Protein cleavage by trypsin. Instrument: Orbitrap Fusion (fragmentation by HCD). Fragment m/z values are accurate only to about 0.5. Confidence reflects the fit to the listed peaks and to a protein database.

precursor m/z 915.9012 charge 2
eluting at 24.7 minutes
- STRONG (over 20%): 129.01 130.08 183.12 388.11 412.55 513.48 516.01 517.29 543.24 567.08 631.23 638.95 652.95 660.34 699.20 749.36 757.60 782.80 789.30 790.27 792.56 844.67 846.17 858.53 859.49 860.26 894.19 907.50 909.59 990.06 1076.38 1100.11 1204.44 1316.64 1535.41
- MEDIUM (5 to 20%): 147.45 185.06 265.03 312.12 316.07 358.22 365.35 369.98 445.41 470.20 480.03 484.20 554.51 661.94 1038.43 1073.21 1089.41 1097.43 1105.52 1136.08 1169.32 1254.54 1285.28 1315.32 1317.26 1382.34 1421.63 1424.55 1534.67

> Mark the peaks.
516.01 is y(5); 631.23 is y(6); 1089.41 is y(10); 1204.44 is y(11); 859.49 is y(16)^2+; 1315.32 is b(12); 129.01 is y(1)-H2O; 183.12 is a(2)

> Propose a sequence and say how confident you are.
LPSNTNDDVDEDPTGNK
Estimated confidence: firm

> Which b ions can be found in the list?
b12.

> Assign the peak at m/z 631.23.
m/z 631.23 corresponds to y(6), i.e. the last 6 residues (DPTGNK), charge 1+.

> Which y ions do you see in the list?
y5, y6, y10, y11 and y16.